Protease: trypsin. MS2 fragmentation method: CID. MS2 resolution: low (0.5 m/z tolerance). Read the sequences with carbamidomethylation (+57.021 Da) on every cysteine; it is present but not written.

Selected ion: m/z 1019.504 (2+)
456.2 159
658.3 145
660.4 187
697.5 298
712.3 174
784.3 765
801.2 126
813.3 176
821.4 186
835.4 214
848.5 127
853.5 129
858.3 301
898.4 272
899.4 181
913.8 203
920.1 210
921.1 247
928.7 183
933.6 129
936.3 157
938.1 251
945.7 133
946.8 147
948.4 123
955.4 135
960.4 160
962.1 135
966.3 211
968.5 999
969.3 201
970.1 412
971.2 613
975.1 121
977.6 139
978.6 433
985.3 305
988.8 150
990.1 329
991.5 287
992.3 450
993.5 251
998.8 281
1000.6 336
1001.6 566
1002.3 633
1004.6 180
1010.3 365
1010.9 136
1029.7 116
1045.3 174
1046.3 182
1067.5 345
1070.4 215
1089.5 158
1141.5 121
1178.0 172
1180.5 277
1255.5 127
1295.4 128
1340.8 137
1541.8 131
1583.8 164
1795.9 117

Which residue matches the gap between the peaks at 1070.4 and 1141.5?
The residue matching the gap of 71.1 is alanine (A), residue mass 71.0.

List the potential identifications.
(-17.03)-QMGLSDQDIVALSGGHTLGR (near certain)

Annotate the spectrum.
* 712.3 = y(14)^2
* 784.3 = y(8)
* 813.3 = y(16)^2
* 858.3 = b(8)
* 898.4 = y(18)^2
* 968.5 = y(10)
* 969.3 = y(10) iso1
* 971.2 = b(9)
* 1010.3 = precursor-18^2
* 1067.5 = y(11)
* 1070.4 = b(10)
* 1141.5 = b(11)
* 1795.9 = y(18)

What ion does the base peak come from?
That's y(10) at m/z 968.5, in other words the last 10 residues (ALSGGHTLGR), charge 1+.

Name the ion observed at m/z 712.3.
The peak at m/z 712.3 is the ion y(14)^2, which here means the last 14 residues (QDIVALSGGHTLGR), charge 2+.

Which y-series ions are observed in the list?
y8, y10, y11, y14, y16 and y18.